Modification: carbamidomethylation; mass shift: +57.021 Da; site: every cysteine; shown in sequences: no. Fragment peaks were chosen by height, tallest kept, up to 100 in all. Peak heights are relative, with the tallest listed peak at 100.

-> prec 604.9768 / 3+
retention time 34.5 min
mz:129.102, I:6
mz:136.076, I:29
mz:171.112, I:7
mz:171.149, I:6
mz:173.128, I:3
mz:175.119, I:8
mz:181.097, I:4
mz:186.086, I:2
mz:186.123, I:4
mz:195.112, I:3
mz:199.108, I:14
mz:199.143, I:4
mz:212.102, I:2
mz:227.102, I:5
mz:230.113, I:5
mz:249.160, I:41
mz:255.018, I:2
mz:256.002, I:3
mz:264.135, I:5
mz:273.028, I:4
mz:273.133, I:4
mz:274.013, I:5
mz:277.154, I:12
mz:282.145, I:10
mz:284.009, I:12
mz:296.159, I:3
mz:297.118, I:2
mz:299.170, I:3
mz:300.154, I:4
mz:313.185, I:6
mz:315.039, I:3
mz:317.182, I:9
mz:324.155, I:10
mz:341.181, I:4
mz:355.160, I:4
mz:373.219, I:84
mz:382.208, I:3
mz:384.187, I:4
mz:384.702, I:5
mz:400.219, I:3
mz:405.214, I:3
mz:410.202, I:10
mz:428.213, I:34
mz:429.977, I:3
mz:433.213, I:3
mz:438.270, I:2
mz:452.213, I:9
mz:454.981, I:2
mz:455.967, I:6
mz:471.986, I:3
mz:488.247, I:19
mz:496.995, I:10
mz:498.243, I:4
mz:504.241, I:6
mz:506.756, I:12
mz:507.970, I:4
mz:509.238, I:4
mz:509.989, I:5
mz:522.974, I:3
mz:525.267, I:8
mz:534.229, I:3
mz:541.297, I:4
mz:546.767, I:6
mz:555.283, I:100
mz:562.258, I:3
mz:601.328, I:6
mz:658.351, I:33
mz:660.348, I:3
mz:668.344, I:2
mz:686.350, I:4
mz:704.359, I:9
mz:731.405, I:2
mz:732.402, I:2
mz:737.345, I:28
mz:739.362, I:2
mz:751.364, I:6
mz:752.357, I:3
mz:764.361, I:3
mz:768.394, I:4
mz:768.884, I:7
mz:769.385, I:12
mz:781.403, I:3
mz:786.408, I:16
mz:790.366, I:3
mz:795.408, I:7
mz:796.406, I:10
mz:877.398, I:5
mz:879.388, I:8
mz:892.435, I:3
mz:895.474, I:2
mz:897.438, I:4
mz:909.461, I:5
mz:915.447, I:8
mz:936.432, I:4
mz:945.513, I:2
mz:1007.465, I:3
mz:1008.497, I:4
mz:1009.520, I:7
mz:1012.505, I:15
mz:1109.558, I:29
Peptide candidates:
* LYPTTQPPEQGLDPTR, 0.99
Elemental formula: C80H125N21O27; Calculated mass: 1811.9054 Da; Bond coverage: 10 of 15; Protein: Proline-rich protein 5 (PRR5, P85299); Protein positions: 322-337; Protein's organism: Homo sapiens
Fragment matches: 175.12 -> y1, 373.22 -> y3, 488.25 -> y4, 601.33 -> y5, 658.35 -> y6, 786.41 -> y7, 915.45 -> y8, 1012.51 -> y9, 506.76 -> y9++, 1109.56 -> y10, 555.28 -> y10++, 768.88 -> y14++, 277.15 -> b2, 704.36 -> b6, 768.39 -> y7-H2O, 769.39 -> y7-NH3, 384.70 -> y7-H2O++, 897.44 -> y8-H2O, 498.24 -> y9-NH3++, 546.77 -> y10-NH3++, 686.35 -> b6-H2O, 249.16 -> a2, 171.11 -> internal GL, 181.10 -> internal PT-H2O, 186.09 -> internal QG, 195.11 -> internal PP, 199.11 -> internal PT, 212.10 -> internal TQ-H2O, 227.10 -> internal PE, 230.11 -> internal TQ, 282.15 -> internal PTT-H2O, 299.17 -> internal QGL, 300.15 -> internal PTT, 324.16 -> internal PPE, 355.16 -> internal PEQ, 428.21 -> internal PTTQ, 452.21 -> internal QPPE, 509.24 -> internal PPEQG, 525.27 -> internal PTTQP, 136.08 -> imm(Y)

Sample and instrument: Sample organism: Homo sapiens. Proteins were cut into peptides with trypsin. Fragmentation type: HCD.